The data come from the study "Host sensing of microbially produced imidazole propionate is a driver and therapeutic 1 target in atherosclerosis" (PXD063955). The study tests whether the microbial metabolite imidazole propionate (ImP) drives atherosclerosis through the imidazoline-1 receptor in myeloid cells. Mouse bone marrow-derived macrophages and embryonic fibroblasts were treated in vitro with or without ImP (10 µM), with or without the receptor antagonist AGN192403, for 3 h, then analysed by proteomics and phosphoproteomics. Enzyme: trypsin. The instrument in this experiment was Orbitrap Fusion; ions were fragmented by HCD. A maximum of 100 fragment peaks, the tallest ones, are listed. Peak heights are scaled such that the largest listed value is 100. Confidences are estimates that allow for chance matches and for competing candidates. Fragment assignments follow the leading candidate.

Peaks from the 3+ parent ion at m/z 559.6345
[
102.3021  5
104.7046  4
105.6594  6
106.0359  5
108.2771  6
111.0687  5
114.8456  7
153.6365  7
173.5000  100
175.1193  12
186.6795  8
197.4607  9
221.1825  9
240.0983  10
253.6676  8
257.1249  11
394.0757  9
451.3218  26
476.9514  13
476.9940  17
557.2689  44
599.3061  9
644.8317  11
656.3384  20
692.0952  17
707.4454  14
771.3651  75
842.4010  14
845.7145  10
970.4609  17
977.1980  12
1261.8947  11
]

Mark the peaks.
771.3651 = b7+; 557.2689 = b5+; 451.3218 = y1+; 656.3384 = b6+; 970.4609 = b9+; 707.4454 = y3+; 842.4010 = b8+

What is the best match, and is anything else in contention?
{"REEAAVDAQQQK(tmtpro)": "confident"}

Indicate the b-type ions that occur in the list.
b5, b6, b7, b8 and b9.